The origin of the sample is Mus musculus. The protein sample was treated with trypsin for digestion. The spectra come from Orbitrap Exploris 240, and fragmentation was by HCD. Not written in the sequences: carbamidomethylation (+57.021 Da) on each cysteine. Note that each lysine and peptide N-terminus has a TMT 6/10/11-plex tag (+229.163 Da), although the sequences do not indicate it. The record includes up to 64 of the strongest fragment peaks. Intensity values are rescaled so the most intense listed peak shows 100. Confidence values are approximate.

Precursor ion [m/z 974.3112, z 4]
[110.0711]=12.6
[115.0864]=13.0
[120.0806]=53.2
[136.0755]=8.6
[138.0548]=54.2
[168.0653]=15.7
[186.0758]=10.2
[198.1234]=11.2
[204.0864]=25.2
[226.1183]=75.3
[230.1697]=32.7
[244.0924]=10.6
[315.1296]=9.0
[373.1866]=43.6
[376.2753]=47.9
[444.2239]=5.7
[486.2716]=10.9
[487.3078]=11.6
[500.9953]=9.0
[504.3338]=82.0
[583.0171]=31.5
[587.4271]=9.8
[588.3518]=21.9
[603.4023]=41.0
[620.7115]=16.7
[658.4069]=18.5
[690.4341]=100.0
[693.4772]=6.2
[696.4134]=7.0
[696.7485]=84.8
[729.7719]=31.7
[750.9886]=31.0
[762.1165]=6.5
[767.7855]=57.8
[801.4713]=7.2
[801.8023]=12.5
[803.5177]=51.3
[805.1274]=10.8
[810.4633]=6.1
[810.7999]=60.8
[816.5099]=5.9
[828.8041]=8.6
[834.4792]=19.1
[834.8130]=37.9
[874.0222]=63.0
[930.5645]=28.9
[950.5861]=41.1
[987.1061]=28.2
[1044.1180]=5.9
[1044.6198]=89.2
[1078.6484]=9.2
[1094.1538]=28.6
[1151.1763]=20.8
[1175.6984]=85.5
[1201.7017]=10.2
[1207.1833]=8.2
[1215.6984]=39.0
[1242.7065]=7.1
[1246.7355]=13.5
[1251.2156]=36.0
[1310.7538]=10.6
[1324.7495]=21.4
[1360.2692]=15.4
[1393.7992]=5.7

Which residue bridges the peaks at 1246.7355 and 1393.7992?
The gap comes to 147.0637. The residue that fits is phenylalanine (F), residue mass 147.0684.

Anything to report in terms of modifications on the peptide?
Nope.

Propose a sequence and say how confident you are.
KAGLSLKDMDLIDVNEAFAPQFLSVQK - 99%

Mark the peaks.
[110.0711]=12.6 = ?
[115.0864]=13.0 = ?
[120.0806]=53.2 = imm F
[136.0755]=8.6 = ?
[138.0548]=54.2 = ?
[168.0653]=15.7 = ?
[186.0758]=10.2 = ?
[198.1234]=11.2 = int PQ-CO
[204.0864]=25.2 = ?
[226.1183]=75.3 = int PQ
[230.1697]=32.7 = tag ion
[244.0924]=10.6 = int NE
[315.1296]=9.0 = int NEA
[373.1866]=43.6 = int PQF
[376.2753]=47.9 = y1+
[444.2239]=5.7 = int FAPQ
[486.2716]=10.9 = int PQFL
[487.3078]=11.6 = y2-NH3+
[500.9953]=9.0 = b8+++
[504.3338]=82.0 = y2+
[583.0171]=31.5 = b10+++
[587.4271]=9.8 = b1+
[588.3518]=21.9 = y8++
[603.4023]=41.0 = y3+
[620.7115]=16.7 = b11+++
[658.4069]=18.5 = b12+++
[690.4341]=100.0 = y4+
[693.4772]=6.2 = b7++
[696.4134]=7.0 = ?
[696.7485]=84.8 = b13+++
[729.7719]=31.7 = b14+++
[750.9886]=31.0 = b8++
[762.1165]=6.5 = ?
[767.7855]=57.8 = b15+++
[801.4713]=7.2 = ?
[801.8023]=12.5 = ?
[803.5177]=51.3 = y5+
[805.1274]=10.8 = ?
[810.4633]=6.1 = ?
[810.7999]=60.8 = b16+++
[816.5099]=5.9 = b9++
[828.8041]=8.6 = ?
[834.4792]=19.1 = b17+++
[834.8130]=37.9 = b17+++ isotope
[874.0222]=63.0 = b10++
[930.5645]=28.9 = b11++
[950.5861]=41.1 = y6+
[987.1061]=28.2 = b12++
[1044.1180]=5.9 = ?
[1044.6198]=89.2 = b13++
[1078.6484]=9.2 = y7+
[1094.1538]=28.6 = b14++
[1151.1763]=20.8 = b15++
[1175.6984]=85.5 = y8+
[1201.7017]=10.2 = ?
[1207.1833]=8.2 = b16-NH3++
[1215.6984]=39.0 = b16++
[1242.7065]=7.1 = b17-NH3++
[1246.7355]=13.5 = y9+
[1251.2156]=36.0 = b17++
[1310.7538]=10.6 = ?
[1324.7495]=21.4 = b18++
[1360.2692]=15.4 = b19++
[1393.7992]=5.7 = y10+

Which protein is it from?
3-ketoacyl-CoA thiolase, mitochondrial (Acaa2, Q8BWT1), residues 306 to 332.

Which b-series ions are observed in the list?
b1, b7, b8, b9, b10, b11, b12, b13, b14, b15, b16, b17, b18 and b19.